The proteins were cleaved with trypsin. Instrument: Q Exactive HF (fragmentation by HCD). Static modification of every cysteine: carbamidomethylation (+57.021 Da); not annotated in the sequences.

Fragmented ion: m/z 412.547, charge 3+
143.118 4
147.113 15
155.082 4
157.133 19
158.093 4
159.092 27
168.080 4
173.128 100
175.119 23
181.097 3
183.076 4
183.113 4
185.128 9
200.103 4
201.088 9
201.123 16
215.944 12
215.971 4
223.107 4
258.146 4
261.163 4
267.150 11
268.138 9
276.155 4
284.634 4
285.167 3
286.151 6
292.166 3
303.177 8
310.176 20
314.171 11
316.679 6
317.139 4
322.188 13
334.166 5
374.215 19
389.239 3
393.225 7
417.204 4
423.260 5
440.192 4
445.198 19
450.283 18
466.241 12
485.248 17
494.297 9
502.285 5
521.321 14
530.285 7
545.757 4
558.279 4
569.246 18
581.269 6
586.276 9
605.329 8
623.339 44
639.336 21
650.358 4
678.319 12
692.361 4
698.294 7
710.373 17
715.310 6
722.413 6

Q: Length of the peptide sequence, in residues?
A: Its length is 9 residues.

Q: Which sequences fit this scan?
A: QRWDEAFRK [very strong]

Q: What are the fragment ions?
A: 147.113 = y(1); 159.092 = imm(W); 261.163 = y(4)++; 268.138 = b(2)-NH3; 284.634 = b(4)-H2O++; 285.167 = b(2); 316.679 = y(5)-H2O++; 450.283 = y(3); 521.321 = y(4); 569.246 = b(4)-NH3; 586.276 = b(4); 650.358 = y(5); 698.294 = b(5)-NH3; 715.310 = b(5)
Likely interfering peptide: RCQLPDGSFR/3 at m/z 412.54, with 175.119 = y(1); 317.139 = b(2); 322.188 = y(2); 445.198 = b(3); 466.241 = y(4); 558.279 = b(4); 581.269 = y(5); 678.319 = y(6)